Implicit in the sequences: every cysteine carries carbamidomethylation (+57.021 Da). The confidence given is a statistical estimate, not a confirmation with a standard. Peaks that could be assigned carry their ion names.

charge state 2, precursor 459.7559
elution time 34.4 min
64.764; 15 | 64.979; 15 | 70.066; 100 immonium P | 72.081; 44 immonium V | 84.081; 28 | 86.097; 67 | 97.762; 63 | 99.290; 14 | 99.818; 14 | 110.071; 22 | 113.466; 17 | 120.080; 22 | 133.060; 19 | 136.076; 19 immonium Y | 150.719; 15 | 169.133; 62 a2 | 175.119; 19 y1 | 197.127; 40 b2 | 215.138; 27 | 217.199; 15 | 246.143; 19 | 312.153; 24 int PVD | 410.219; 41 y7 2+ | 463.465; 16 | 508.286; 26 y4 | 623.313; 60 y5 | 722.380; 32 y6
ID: VPVDVAYR
Est. probability: 99%
Chemical formula: C42H67N11O12 | Monoisotopic mass: 917.4971 Da | Mass error: +0.2 ppm | Explained intensity: 55% | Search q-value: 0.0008 | Neutral mass: 917.497 Da

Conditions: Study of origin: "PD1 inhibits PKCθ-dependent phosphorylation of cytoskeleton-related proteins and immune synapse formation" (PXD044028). Origin (species): Homo sapiens. Protease: trypsin.